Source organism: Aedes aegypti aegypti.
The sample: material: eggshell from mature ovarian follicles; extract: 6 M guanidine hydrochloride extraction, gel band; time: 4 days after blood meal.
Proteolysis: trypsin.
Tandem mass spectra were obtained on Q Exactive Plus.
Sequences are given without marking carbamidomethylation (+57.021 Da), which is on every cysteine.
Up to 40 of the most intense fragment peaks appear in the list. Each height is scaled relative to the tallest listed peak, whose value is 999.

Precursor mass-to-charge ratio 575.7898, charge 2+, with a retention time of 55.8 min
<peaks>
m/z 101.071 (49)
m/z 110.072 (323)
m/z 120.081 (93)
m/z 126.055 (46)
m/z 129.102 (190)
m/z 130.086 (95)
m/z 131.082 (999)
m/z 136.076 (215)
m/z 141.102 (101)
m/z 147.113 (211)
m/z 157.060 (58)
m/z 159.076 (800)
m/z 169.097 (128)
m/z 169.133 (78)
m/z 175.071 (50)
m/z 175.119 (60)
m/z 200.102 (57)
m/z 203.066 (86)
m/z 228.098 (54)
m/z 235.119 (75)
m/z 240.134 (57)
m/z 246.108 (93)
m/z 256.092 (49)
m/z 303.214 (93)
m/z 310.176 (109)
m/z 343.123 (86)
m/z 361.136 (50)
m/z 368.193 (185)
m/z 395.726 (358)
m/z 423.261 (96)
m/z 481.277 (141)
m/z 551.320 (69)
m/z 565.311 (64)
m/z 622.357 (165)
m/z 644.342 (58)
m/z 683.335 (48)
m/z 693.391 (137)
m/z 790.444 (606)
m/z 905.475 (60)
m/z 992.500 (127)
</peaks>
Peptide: SASDPAAQLYK (99%)
Mods: none; Molecular formula: C50H79N13O18; Calculated mass: 1149.5666 Da; Precursor error: -1.4 ppm; Intensity explained: 85%; Cleavages seen: 9 of 10; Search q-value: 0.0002; Neutral mass: 1149.565 Da; Order taken from the database: S1-A2
Labelled peaks: {"a2": 131.082, "b2": 159.076, "y7": 790.444, "y7 2+": 395.726, "immonium Y": 136.076, "y1": 147.113, "y1-H2O": 129.102, "int PAAQ": 368.193, "y5": 622.357, "int PAAQL": 481.277, "y6": 693.391, "int PA": 169.097, "y9": 992.500, "y2": 310.176, "int PA-CO": 141.102, "y3": 423.261, "y1-NH3": 130.086, "b3": 246.108, "b4-H2O": 343.123, "int SD": 203.066, "y4": 551.320, "y8": 905.475, "int PAAQLY": 644.342, "int PAA": 240.134, "int AQ": 200.102, "b3-H2O": 228.098, "b4": 361.136, "int SD-CO": 175.071, "immonium Q": 101.071}